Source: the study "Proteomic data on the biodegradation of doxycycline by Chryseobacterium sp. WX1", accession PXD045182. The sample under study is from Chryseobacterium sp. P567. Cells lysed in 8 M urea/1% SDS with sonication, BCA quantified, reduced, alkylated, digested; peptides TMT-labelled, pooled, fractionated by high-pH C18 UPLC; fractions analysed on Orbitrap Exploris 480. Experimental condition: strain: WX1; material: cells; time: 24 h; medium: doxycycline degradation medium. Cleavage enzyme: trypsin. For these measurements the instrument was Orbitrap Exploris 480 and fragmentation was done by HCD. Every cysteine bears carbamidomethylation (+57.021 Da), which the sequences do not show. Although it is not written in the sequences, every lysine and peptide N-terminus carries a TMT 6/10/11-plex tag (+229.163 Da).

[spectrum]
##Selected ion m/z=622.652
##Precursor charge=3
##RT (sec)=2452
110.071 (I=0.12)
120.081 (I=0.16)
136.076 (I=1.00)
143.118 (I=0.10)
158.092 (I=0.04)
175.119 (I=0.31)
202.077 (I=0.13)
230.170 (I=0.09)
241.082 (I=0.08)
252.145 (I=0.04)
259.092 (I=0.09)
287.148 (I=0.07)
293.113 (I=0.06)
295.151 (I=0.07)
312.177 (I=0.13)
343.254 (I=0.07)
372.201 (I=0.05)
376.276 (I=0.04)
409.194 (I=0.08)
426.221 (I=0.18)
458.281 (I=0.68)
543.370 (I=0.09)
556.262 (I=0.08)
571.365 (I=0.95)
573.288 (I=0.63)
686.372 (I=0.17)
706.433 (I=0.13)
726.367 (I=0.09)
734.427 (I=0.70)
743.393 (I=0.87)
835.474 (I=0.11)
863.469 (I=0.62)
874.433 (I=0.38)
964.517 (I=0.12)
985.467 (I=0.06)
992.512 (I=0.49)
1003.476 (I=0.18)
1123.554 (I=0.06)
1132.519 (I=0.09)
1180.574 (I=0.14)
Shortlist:
* LDLYEEMGIFNHR [0.99]
Modifications: only the fixed ones
Elemental formula: C81[13C]4H129N20[15N]O24S
Calculated monoisotopic mass: 1864.9345 Da
Matched intensity: 97%
Observed mass: 1864.934 Da
Residues the ladder does not order: none
Assignments:
m/z 110.071: immonium H
m/z 120.081: immonium F
m/z 136.076: immonium Y
m/z 158.092: y1-NH3
m/z 175.119: y1
m/z 230.170: whole tag
m/z 241.082: EE-H2O internal
m/z 259.092: EE internal
m/z 287.148: y4 2+
m/z 293.113: YE internal
m/z 295.151: y2-NH3
m/z 312.177: y2
m/z 343.254: b1
m/z 372.201: y6 2+
m/z 409.194: y3-NH3
m/z 426.221: y3
m/z 458.281: b2
m/z 543.370: a3
m/z 556.262: y4-NH3
m/z 571.365: b3
m/z 573.288: y4
m/z 686.372: y5
m/z 706.433: a4
m/z 726.367: y6-NH3
m/z 734.427: b4
m/z 743.393: y6
m/z 835.474: a5
m/z 863.469: b5
m/z 874.433: y7
m/z 964.517: a6
m/z 985.467: y8-H2O
m/z 992.512: b6
m/z 1003.476: y8
m/z 1123.554: b7
m/z 1132.519: y9
m/z 1180.574: b8